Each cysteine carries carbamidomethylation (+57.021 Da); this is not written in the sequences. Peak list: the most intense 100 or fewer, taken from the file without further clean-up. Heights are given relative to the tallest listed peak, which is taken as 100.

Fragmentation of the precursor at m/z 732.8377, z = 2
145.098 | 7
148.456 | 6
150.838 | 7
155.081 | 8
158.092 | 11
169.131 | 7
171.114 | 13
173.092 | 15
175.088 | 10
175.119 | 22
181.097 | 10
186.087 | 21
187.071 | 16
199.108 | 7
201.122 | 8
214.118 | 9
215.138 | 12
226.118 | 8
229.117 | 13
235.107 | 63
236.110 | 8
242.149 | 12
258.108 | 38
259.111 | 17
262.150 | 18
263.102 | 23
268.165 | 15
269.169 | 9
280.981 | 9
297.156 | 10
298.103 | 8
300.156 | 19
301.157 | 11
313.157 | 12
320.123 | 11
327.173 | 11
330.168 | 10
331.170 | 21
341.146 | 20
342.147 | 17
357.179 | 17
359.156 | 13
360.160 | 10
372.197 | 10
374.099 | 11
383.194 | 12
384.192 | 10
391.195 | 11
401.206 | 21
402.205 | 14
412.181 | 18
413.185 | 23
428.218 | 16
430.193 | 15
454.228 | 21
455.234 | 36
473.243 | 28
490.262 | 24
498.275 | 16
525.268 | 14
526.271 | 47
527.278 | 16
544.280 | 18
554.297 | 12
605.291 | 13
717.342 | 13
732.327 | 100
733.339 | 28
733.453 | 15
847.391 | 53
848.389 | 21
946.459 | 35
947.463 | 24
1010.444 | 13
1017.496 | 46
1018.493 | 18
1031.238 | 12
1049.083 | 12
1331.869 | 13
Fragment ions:
| m/z | ion |
|---|---|
| 175.119 | y1 +R |
| 262.150 | y2 +S |
| 391.195 | y3 +E |
| 490.262 | y4 +V |
| 605.291 | y5 +D |
| 847.391 | y7 +NQ |
| 946.459 | y8 +V |
| 1017.496 | y9 +A |
| 263.102 | b2 +DF |
| 320.123 | b3 +G |
| 158.092 | y1-NH3 |
| 235.107 | a2 |
| 236.110 | a2 isotope |
| 848.389 | y7 isotope |
| 947.463 | y8 isotope |
| 1018.493 | y9 isotope |
Best candidate: DFGQAVNQDVESR (0.99)
Molecular formula: C60H93N19O24; Precursor error: -2.2 ppm; Explained intensity: 28%; Bonds covered: 10 of 12; Source protein: Mannan polymerase II complex ANP1 subunit (MMYC01_205242, A0A175W0H9); Location: 190-202; Precursor neutral mass: 1463.661 Da

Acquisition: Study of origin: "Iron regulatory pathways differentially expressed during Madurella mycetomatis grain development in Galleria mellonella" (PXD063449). Species: Madurella mycetomatis. Sample details: strain: MM55; material: mycelia; treatment: iron limitation; time: 7 days; medium: iron-deplete yeast nitrogen base with glucose and glutamine, pH 6.5; extract: SDS lysate, FASP tryptic digest. The proteins were cleaved with trypsin. Acquisition: HCD on Q Exactive.